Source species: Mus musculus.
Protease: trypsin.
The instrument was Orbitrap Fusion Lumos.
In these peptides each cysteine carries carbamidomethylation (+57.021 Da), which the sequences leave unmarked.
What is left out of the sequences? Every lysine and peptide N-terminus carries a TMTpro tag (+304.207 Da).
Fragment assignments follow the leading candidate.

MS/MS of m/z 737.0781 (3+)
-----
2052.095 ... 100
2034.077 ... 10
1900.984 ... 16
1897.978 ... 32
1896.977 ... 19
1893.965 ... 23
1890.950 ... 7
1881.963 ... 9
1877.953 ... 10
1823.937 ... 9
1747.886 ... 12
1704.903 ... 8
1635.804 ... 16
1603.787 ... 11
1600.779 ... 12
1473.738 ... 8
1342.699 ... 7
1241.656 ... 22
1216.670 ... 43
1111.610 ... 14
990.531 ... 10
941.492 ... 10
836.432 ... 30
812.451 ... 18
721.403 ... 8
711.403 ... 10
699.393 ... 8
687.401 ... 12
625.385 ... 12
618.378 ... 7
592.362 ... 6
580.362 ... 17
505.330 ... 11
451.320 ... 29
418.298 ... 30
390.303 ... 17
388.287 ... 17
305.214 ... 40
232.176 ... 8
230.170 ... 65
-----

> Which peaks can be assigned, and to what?
451.32: y1 +K | 580.36: y2 +E | 711.40: y3 +M | 812.45: y4 +T | 941.49: y5 +E | 687.40: y6++ +K | 1704.90: y9 +SED | 418.30: b1 +L | 505.33: b2 +S | 592.36: b3 +S | 721.40: b4 +E | 836.43: b5 +D | 699.39: b7++ +KE | 390.30: a1 | 305.21: cleaved tag

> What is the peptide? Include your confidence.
{"LSSEDKETMEK": 0.99}

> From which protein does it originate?
Endoplasmic reticulum chaperone BiP (Hspa5, P20029), residues 587 to 597.

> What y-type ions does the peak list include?
y1, y2, y3, y4, y5, y6 and y9.

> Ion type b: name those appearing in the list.
b1, b2, b3, b4, b5 and b7.